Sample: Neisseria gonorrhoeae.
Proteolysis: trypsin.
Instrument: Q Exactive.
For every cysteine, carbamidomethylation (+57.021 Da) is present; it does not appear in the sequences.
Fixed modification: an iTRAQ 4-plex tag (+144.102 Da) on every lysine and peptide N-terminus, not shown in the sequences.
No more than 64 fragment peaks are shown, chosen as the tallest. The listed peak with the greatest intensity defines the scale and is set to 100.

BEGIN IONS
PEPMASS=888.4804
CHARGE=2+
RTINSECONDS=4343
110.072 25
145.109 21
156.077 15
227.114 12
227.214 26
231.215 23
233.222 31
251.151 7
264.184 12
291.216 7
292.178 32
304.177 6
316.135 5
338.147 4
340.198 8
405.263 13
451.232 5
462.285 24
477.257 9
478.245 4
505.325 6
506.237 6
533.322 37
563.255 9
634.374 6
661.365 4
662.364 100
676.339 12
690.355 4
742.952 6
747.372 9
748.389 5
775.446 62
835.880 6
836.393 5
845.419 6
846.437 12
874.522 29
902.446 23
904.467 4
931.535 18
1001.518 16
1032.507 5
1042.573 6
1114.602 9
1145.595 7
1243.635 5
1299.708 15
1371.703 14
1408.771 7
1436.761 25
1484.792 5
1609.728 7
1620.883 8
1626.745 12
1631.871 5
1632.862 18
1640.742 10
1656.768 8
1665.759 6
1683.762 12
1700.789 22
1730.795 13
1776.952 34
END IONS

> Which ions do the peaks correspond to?
156.077 (y1), 227.114 (y2), 340.198 (y3), 477.257 (y4), 902.446 (y9), 1001.518 (y10), 1114.602 (y11), 1243.635 (y12), 1371.703 (y14), 1484.792 (y15), 292.178 (b1), 405.263 (b2), 462.285 (b3), 533.322 (b4), 662.364 (b5), 775.446 (b6), 874.522 (b7), 931.535 (b8), 1299.708 (b12), 1436.761 (b13), 1620.883 (b15), 264.184 (a1), 505.325 (a4), 1408.771 (a13), 251.151 (internal HL), 338.147 (internal AEH), 451.232 (internal AEHL), 506.237 (internal PAAEH), 110.072 (imm H), 145.109 (intact tag)

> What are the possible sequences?
FIGAEIVGPAAEHLAH (0.99)

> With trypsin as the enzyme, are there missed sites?
Zero missed sites.

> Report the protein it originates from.
Dihydrolipoamide dehydrogenase (ESCNG_40110, A0AB74ER81), residues 432 to 447; number of other genes with the same peptide: 3.